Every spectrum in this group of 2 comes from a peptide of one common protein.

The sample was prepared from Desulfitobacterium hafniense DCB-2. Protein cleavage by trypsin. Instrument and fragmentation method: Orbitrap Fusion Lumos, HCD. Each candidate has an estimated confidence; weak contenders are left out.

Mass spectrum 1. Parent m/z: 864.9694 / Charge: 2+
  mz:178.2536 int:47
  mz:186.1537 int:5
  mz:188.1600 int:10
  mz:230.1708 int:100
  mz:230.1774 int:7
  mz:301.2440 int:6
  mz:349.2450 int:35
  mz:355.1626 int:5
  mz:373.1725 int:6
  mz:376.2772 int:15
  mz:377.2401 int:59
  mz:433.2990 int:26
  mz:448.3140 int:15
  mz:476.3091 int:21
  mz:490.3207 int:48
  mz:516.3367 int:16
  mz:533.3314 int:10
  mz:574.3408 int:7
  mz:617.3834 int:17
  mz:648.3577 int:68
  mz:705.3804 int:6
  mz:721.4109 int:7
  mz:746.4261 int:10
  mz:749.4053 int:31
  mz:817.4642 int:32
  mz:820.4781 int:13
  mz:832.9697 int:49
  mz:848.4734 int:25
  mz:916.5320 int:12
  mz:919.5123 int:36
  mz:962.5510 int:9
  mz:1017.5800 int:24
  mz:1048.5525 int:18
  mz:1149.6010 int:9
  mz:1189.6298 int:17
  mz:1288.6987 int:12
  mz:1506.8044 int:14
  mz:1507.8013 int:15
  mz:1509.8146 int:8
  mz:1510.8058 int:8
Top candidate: [TMT6plex]-FVGDTVAETM[Oxidation]GK[TMT6plex] (very strong, 99%)
Assignments: 230.17 intact tag, 648.36 b4, 377.24 b1, 832.97 prec-CH4SO++, 919.51 b7, 349.25 a1, 817.46 y6-CH4SO, 749.41 b5, 433.30 y2, 848.47 b6, 1017.58 y8-CH4SO, 476.31 b2, 1048.55 b8, 617.38 y4-CH4SO, 1189.63 y10-CH4SO, 516.34 y3-CH4SO, 376.28 y1, 448.31 a2, 820.48 a6, 1288.70 y11-CH4SO, 916.53 y7-CH4SO, 533.33 b3, 746.43 y5-CH4SO, 1149.60 b9, 721.41 a5, 373.17 int VGDT

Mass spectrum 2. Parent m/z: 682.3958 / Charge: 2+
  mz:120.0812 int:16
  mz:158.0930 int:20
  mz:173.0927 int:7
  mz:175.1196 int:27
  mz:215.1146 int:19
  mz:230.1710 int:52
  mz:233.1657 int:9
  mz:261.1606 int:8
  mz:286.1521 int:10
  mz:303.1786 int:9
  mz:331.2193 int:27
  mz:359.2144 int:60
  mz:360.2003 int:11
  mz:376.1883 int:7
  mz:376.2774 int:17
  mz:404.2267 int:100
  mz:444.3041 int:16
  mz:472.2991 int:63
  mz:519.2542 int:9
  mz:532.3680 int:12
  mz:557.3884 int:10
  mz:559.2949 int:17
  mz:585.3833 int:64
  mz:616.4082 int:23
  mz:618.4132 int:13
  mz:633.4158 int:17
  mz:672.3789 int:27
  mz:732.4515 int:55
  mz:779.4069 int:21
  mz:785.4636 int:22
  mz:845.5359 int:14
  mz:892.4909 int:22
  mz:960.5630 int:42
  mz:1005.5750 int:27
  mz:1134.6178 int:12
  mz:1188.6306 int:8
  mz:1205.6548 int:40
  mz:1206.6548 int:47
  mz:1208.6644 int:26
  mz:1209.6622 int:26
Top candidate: [TMT6plex]-ELIFIDTAGR (very strong, 99%)
Assignments: 404.23 y4, 585.38 b3, 472.30 b2, 359.21 b1, 732.45 b4, 230.17 intact tag, 960.56 b6, 1005.58 y9, 175.12 y1, 331.22 a1, 892.49 y8, 779.41 y7, 158.09 y1-NH3, 215.11 y2-NH3, 444.30 a2, 120.08 immonium F, 845.54 b5, 286.15 y3-NH3, 557.39 a3, 303.18 y3, 233.17 int IF-CO, 519.25 y5, 261.16 int IF, 376.19 int FID, 173.09 int TA
Looks chimeric with: [TMT6plex]-AEEILVDANGAVTGVK[TMT6plex] (3+), giving 376.28 y1, 532.37 y3, 559.29 b3, 633.42 y4, 672.38 b4, 785.46 b5

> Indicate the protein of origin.
Flagellar biosynthesis protein FlhF (Dhaf_4133, B8FTQ0).

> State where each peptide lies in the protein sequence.
FVGDTVAETMGK (6-17), ELIFIDTAGR (295-304).

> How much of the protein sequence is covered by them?
22/412 residues (5%).